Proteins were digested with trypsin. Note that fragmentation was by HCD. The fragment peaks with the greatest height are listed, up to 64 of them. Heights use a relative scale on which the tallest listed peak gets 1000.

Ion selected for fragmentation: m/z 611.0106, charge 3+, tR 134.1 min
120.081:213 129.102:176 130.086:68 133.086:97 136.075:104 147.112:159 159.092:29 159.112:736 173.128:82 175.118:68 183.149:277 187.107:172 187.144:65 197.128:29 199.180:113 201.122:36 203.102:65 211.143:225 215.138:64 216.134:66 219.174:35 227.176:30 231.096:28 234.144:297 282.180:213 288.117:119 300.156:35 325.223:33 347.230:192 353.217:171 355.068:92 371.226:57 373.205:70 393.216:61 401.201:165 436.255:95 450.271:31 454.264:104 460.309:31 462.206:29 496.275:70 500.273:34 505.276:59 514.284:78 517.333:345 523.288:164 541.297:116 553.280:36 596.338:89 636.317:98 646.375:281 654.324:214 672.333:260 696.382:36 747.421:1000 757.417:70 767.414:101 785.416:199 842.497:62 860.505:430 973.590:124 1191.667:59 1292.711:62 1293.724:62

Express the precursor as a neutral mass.
That works out to 1830.010 Da: (m/z − 1.00728) × 3.

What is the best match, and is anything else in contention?
1) SVPLAATSMLITQ[Deamidated]GLISK	99%

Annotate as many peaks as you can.
y1 at 147.112; y2 at 234.144; y3 at 347.230; y4 at 460.309; y5 at 517.333; y6 at 646.375; y7 at 747.421; y8 at 860.505; y9 at 973.590; y11 at 1191.667; y11^2 at 596.338; y12 at 1292.711; b2 at 187.107; y1-18 at 129.102; y1-17 at 130.086; y2-18 at 216.134; y8-18 at 842.497; b5-18 at 450.271; a2 at 159.112; internal IS-28 at 173.128; internal PL-28 at 183.149; internal IT-28 at 187.144; internal VP at 197.128; internal LI-28 at 199.180; internal IS at 201.122; internal TQ[Deamidated]-28 at 203.102; internal PL at 211.143; internal IT at 215.138; internal LI at 227.176; internal TQ[Deamidated] at 231.096; internal PLA at 282.180; internal TQ[Deamidated]G at 288.117; internal Q[Deamidated]GL at 300.156; internal PLAA at 353.217; internal GLIS at 371.226; internal ITQ[Deamidated]G at 401.201; internal PLAAT at 454.264; internal PLAATS at 541.297; y12+i at 1293.724

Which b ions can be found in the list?
b2.

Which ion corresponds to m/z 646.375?
m/z 646.375, ion y6, the last 6 residues (QGLISK), charge 1+.